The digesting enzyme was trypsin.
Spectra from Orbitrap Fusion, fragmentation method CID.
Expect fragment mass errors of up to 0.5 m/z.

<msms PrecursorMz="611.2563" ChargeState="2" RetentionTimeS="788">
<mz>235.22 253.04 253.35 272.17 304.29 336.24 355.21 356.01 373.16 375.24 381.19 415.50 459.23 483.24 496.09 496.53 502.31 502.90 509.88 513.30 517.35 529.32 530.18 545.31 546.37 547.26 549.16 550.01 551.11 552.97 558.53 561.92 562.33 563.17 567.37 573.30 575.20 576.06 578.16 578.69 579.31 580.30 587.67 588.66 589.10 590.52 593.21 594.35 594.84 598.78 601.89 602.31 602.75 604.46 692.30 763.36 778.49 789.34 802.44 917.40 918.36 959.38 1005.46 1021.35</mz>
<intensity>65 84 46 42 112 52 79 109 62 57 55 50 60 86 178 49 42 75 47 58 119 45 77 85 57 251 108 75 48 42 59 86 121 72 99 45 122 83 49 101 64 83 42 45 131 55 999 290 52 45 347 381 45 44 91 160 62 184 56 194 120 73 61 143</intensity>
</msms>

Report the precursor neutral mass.
A neutral mass of 1220.498 Da follows from (m/z − 1.00728) × 2.

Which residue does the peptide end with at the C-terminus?
Lysine, K.

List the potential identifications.
AEEEAEEEASK, firm, 99%

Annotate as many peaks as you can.
parent-H2O(2+) 602.31 | b8 917.40 | y7 763.36 | y9 1021.35 | b8 13C 918.36 | y6 692.30 | y5-H2O 545.31 | b5 530.18 | b4 459.23

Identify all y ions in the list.
y6, y7 and y9.